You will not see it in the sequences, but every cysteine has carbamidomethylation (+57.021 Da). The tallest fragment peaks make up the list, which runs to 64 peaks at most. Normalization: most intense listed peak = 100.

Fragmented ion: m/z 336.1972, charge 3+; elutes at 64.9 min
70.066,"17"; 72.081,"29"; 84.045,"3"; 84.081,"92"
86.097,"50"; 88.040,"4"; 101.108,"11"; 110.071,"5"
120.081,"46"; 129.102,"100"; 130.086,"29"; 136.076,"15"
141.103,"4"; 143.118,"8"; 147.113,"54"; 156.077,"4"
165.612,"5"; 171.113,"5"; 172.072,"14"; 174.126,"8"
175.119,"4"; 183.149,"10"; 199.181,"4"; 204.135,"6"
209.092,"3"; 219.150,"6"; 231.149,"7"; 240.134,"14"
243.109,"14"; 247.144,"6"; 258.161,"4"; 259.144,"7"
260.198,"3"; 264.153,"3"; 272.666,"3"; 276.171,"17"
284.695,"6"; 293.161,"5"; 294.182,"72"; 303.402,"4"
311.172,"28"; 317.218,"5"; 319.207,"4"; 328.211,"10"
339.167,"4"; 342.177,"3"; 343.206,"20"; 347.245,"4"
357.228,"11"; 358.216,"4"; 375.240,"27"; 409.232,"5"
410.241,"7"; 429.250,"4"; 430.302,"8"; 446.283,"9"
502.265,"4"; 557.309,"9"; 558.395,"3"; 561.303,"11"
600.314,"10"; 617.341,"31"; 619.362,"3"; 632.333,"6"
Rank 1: KFVAD(-18.01)GIFK
How sure: likely
Other possibilities: nothing close
Precursor neutral mass: 1005.570 Da
Annotation: y1 (147.113) | y2 (294.182) | y3++ (204.135) | y5 (561.303) | b2 (276.171) | b3 (375.240) | b6 (600.314) | y1-H2O (129.102) | y1-NH3 (130.086) | b2-H2O (258.161) | b2-NH3 (259.144) | b3-H2O (357.228) | b3-NH3 (358.216) | b4-NH3 (429.250) | a1 (101.108) | a3 (347.245) | VA-CO internal (143.118) | VA internal (171.113) | FV-CO internal (219.150) | FV internal (247.144) | AD(-18.01)GI internal (339.167) | imm V (72.081) | imm K-NH3 (84.081) | imm L/I (86.097) | imm F (120.081)

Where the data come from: Species sampled: Homo sapiens. The sample: material: anti-Flag immunoprecipitate from whole-cell lysate; extract: Flag affinity pull-down, SDS-PAGE gel bands. The enzyme used for digestion was trypsin. Tandem mass spectra were obtained on Q Exactive HF by means of HCD fragmentation.